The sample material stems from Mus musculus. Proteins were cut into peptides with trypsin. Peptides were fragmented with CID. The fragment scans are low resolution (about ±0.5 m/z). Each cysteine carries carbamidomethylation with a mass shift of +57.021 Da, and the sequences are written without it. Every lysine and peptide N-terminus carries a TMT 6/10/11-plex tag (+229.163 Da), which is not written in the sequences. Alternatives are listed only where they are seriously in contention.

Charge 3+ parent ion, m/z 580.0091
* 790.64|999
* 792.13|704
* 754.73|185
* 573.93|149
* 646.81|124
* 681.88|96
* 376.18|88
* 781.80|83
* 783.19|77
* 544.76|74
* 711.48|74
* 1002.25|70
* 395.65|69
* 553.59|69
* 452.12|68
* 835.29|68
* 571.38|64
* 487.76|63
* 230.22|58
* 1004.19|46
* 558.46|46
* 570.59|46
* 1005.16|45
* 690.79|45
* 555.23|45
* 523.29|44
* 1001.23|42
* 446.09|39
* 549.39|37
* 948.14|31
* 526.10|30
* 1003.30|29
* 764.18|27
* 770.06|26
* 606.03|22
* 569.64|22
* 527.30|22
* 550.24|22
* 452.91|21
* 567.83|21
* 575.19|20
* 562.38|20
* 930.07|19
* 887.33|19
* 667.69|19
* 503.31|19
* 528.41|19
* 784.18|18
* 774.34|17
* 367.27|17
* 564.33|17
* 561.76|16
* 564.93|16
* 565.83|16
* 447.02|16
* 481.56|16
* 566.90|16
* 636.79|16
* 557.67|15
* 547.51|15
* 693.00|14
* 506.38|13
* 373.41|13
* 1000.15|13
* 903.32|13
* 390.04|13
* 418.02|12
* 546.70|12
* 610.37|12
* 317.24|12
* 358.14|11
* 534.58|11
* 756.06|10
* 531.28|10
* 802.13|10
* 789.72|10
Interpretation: SECSAALGKK
Match confidence: confident
Runners-up: none
Modifications: only the fixed ones; Formula: C66[13C]12H135N16[15N]3O22S; Theoretical neutral mass: 1737.0063 Da; Precursor error: -0.5 ppm; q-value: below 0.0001; Observed mass: 1737.005 Da; Residues the ladder does not order: C3-S4, G8-K9
Annotated peaks: y1 at 376.18; b2 at 446.09; b2 iso1 at 447.02; y5^2 at 487.76; y6^2 at 523.29; precursor-H2O^3 at 573.93; y8^2 at 646.81; b9^2 at 681.88; y9^2 at 711.48; b5 at 764.18; y3 at 790.64; b6 at 835.29